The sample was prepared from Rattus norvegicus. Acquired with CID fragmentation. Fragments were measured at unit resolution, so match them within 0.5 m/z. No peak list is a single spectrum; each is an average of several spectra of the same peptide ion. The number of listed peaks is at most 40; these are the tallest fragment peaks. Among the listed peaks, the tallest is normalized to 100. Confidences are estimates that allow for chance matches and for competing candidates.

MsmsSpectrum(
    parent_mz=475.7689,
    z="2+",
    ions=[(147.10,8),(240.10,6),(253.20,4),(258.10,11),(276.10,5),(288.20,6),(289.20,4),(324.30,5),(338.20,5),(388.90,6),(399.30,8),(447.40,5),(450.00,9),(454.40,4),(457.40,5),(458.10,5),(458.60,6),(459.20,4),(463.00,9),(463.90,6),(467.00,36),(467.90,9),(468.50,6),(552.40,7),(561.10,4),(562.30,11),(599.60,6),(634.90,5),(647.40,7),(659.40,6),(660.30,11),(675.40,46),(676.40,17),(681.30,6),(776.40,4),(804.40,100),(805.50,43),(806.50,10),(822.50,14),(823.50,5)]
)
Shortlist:
- IREYLEK [firm, 98%]
PTMs: none
Molecular formula: C43H71N11O13
Share of listed intensity explained: 66%
Fragment matches: {"y1": 147.10, "y2": 276.10, "y4": 552.40, "y5": 681.30, "b3": 399.30, "b4": 562.30, "b5": 675.40, "b6": 804.40, "y2-18": 258.10, "b2-17": 253.20, "a5": 647.40, "a6": 776.40, "precursor-18^2": 467.00, "b5+i": 676.40, "b6+i": 805.50}